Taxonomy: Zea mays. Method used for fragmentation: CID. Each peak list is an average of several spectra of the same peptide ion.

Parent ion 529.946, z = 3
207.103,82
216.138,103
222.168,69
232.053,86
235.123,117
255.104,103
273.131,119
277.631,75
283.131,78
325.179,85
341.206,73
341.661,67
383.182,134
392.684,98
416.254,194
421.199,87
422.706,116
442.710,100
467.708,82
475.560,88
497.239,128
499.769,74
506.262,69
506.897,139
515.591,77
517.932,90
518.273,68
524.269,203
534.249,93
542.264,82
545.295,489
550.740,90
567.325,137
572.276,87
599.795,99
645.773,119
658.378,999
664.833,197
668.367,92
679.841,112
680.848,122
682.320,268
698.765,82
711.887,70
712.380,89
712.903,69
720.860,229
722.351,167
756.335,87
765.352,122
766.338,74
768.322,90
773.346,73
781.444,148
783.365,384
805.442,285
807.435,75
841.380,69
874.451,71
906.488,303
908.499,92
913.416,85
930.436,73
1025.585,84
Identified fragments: 416.254 = y3 | 545.295 = y4 | 658.378 = y5 | 805.442 = y6 | 906.488 = y7 | 497.239 = b4 | 277.631 = b5²⁺ | 682.320 = b6 | 341.661 = b6²⁺ | 783.365 = b7 | 930.436 = b8 | 255.104 = b2-NH3 | 765.352 = b7-H2O | 766.338 = b7-NH3 | 383.182 = b7-H2O²⁺ | 283.131 = int. PQG
ID: DRPQGQTFLEQIR
Confidence: 99%
Modifications: none | Formula: C68H110N22O22 | Monoisotopic mass: 1586.8165 Da | Residues whose order the peaks leave open: D1-Q4, Q11-R13